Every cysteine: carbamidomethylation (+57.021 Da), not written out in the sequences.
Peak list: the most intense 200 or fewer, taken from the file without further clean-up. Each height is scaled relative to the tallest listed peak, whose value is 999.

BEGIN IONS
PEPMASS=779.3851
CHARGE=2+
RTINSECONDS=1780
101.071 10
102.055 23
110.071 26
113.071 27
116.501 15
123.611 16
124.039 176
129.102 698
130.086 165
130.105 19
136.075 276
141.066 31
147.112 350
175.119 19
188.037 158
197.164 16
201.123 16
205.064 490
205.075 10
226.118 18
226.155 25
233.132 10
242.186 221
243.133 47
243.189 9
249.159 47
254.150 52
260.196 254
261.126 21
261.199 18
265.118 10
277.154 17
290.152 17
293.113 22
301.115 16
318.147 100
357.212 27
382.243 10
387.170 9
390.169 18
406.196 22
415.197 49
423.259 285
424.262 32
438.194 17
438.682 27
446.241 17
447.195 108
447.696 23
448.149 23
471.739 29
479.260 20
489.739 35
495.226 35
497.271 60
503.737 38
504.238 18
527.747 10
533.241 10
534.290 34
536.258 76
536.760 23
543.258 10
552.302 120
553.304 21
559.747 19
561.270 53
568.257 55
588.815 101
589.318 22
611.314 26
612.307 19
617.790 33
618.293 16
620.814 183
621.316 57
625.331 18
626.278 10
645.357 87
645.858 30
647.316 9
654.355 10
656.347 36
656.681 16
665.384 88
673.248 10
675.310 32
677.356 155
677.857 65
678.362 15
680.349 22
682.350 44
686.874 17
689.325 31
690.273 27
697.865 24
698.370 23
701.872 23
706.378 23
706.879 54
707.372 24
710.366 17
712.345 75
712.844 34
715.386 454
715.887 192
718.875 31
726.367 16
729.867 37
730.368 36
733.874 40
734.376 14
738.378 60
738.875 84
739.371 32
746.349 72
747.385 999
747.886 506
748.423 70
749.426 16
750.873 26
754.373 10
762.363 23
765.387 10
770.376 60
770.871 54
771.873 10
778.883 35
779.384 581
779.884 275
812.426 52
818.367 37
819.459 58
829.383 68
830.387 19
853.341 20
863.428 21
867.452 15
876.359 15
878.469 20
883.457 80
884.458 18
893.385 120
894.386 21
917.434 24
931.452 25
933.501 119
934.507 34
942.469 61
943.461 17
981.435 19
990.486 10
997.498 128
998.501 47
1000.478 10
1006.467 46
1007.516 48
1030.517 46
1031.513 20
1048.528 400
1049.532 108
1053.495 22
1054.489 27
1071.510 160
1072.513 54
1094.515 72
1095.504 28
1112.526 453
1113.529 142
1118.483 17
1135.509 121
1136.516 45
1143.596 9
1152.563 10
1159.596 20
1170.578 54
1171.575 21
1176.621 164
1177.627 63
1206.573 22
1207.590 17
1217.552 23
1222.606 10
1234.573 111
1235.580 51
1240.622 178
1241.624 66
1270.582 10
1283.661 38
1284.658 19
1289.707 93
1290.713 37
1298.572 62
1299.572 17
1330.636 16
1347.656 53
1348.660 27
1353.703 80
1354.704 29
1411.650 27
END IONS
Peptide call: GM(+15.99)LKDNAM(+15.99)LEYLK - 99%
Modifications: oxidation on M2 and oxidation on M8
Bonds covered: 12 of 12
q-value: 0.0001
Source protein: Ezrin (EZR, P15311)
Position in protein: 181-193
Species: Homo sapiens
Order not shown by the fragments: none
Ions assigned: 147.11 y1 +K; 260.20 y2 +L; 423.26 y3 +Y; 552.30 y4 +E; 665.38 y5 +L; 812.43 y6 +M(+15.99); 883.46 y7 +A; 997.50 y8 +N; 1112.53 y9 +D; 1240.62 y10 +K; 620.81 y10++; 1353.70 y11 +L; 677.36 y11++; 750.87 y12++ +M(+15.99); 205.06 b2 +GM(+15.99); 318.15 b3 +L; 446.24 b4 +K; 561.27 b5 +D; 675.31 b6 +N; 746.35 b7 +A; 893.39 b8 +M(+15.99); 447.20 b8++; 1006.47 b9 +L; 503.74 b9++; 1135.51 b10 +E; 568.26 b10++; 1298.57 b11 +Y; 1411.65 b12 +L; 129.10 y1-H2O; 130.09 y1-NH3; 242.19 y2-H2O; 534.29 y4-H2O; 748.42 y6-CH4SO; 819.46 y7-CH4SO; 933.50 y8-CH4SO; 1048.53 y9-CH4SO; 1094.52 y9-H2O; 1095.50 y9-NH3; 1176.62 y10-CH4SO; 1222.61 y10-H2O; 588.82 y10-CH4SO++; 612.31 y10-NH3++; 1289.71 y11-CH4SO; 645.36 y11-CH4SO++; 718.88 y12-CH4SO++; 141.07 b2-CH4SO; 254.15 b3-CH4SO; 382.24 b4-CH4SO; 497.27 b5-CH4SO; 543.26 b5-H2O; 611.31 b6-CH4SO; 682.35 b7-CH4SO; 829.38 b8-CH4SO; 876.36 b8-NH3; 438.19 b8-H2O++; 438.68 b8-NH3++; 942.47 b9-CH4SO; 495.23 b9-NH3++; 1071.51 b10-CH4SO; 1118.48 b10-NH3; 559.75 b10-NH3++; 1234.57 b11-CH4SO; 1347.66 b12-CH4SO; 290.15 a3; 647.32 a6; 1270.58 a11; 747.39 precursor-CH4SO++; 770.38 precursor-H2O++; 779.38 precursor++; 233.13 internal-M(+15.99)L-CO; 243.13 internal-LE; 249.16 internal-YL-CO; 261.13 internal-M(+15.99)L; 265.12 internal-EY-CO; 277.15 internal-YL; 293.11 internal-EY; 301.12 internal-DNA; 357.21 internal-LKD; 390.17 internal-M(+15.99)LE; 406.20 internal-LEY; 448.15 internal-DNAM(+15.99); 102.06 E immonium; 136.08 Y immonium; 130.11 y1-H2O 13C; 243.19 y2-H2O 13C; 261.20 y2 13C; 424.26 y3 13C; 447.70 b8++ 13C; 504.24 b9++ 13C; 553.30 y4 13C; 589.32 y10-CH4SO++ 13C; 621.32 y10++ 13C; 645.86 y11-CH4SO++ 13C; 677.86 y11++ 13C; 678.36 y11++ 13C2; 747.89 precursor-CH4SO++ 13C; 749.43 y6-CH4SO 13C; 770.87 precursor-H2O++ 13C; 779.88 precursor++ 13C; 830.39 b8-CH4SO 13C; 884.46 y7 13C; 894.39 b8 13C; 934.51 y8-CH4SO 13C; 998.50 y8 13C; 1049.53 y9-CH4SO 13C; 1072.51 b10-CH4SO 13C; 1113.53 y9 13C; 1136.52 b10 13C; 1177.63 y10-CH4SO 13C; 1235.58 b11-CH4SO 13C; 1241.62 y10 13C; 1290.71 y11-CH4SO 13C; 1299.57 b11 13C; 1348.66 b12-CH4SO 13C; 1354.70 y11 13C

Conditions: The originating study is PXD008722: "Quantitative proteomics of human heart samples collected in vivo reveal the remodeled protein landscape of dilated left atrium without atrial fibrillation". Source organism: Homo sapiens. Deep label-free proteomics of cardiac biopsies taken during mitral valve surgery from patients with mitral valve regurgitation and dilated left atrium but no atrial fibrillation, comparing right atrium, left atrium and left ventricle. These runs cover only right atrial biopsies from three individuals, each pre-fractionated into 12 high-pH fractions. The sample: material: right atrium biopsy; clinical group: mitral valve regurgitation; fraction: 3. Digestion enzyme: trypsin. Data were collected with HCD fragmentation on Q Exactive.